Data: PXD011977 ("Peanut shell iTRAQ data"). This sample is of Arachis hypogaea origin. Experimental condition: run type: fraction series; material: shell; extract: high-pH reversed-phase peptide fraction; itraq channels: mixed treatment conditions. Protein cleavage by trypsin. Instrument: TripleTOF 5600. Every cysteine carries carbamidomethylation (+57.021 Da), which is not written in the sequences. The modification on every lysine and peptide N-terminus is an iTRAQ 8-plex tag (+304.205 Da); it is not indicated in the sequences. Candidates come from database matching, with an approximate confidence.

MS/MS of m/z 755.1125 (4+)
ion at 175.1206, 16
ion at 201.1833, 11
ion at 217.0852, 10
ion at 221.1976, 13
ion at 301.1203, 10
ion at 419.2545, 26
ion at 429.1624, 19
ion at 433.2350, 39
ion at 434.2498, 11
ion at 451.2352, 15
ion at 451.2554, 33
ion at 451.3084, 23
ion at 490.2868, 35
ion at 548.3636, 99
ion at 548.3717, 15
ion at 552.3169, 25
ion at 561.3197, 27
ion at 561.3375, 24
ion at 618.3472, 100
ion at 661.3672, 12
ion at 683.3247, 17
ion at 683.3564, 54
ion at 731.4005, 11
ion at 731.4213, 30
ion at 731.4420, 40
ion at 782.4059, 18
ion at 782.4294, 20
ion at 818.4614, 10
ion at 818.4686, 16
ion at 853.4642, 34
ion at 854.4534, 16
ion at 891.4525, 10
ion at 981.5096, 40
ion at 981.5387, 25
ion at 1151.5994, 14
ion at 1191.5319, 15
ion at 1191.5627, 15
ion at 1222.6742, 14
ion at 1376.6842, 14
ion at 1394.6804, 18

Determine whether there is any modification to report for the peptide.
Nope.

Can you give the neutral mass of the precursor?
Taking the proton mass 1.00728 off the m/z and then multiplying by 4 gives 3016.421 Da.

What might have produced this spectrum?
NAAGISSGSSSADTIGDAGLQAVMTYLR (very strong)

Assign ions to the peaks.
[(175.1206, "y1"), (217.0852, "DT internal"), (301.1203, "GDAG internal"), (419.2545, "b1"), (434.2498, "y3-NH3"), (451.2554, "y3"), (490.2868, "b2"), (552.3169, "y4"), (561.3375, "b3"), (618.3472, "b4"), (683.3564, "y5"), (731.4420, "b5"), (782.4294, "y6"), (818.4686, "b6"), (853.4642, "y7"), (854.4534, "y7 isotope"), (981.5096, "y8"), (1151.5994, "y10"), (1191.5627, "y24-H2O++"), (1222.6742, "y11"), (1376.6842, "y13-H2O"), (1394.6804, "y13")]

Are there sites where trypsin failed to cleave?
No missed sites.

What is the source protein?
Uncharacterized protein (Ahy_A06g028755, A0A445CRR2), residues 1184 to 1211; the same sequence is also encoded elsewhere (other genes: 1).